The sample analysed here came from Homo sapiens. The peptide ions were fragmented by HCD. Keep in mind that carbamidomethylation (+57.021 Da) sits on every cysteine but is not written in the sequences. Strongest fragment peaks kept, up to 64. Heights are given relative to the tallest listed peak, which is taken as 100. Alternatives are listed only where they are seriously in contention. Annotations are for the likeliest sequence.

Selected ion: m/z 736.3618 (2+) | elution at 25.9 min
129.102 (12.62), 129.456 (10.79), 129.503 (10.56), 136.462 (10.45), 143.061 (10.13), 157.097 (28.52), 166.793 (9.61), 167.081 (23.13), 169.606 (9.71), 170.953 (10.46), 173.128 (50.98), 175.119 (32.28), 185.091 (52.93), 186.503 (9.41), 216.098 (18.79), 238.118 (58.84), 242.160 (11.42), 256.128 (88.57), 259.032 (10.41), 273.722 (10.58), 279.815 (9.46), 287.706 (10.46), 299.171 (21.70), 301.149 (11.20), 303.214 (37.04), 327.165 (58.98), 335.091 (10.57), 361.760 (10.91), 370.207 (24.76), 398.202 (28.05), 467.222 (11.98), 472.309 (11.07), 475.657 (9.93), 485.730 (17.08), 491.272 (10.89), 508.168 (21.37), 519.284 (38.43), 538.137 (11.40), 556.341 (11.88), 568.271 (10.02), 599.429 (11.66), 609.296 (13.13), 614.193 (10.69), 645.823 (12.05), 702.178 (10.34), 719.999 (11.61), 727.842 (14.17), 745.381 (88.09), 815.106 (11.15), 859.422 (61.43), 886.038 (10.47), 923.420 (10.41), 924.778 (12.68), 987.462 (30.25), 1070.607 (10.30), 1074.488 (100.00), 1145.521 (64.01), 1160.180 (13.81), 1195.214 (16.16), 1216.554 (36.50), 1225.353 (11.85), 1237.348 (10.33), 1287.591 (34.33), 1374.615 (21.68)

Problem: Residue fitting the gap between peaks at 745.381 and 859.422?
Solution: With a residue mass of 114.043, asparagine (N) matches the gap of 114.041.

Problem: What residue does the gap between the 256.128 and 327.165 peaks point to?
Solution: Difference 71.037, in line with alanine (A) (residue mass 71.037).

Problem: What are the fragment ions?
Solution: 175.119 (y1), 303.214 (y2), 519.284 (y4), 745.381 (y6), 859.422 (y7), 185.091 (b2), 256.128 (b3), 327.165 (b4), 398.202 (b5), 485.730 (y8-NH3^2+), 167.081 (b2-H2O), 238.118 (b3-H2O), 467.222 (b6-H2O), 157.097 (a2), 299.171 (a4), 370.207 (a5), 727.842 (prec-NH3^2+), 216.098 (internal SQ), 301.149 (internal SAAA)

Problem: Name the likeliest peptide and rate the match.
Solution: PSAAASQNPESEKR
Conf.: high

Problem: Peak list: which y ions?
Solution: y1, y2, y4, y6 and y7.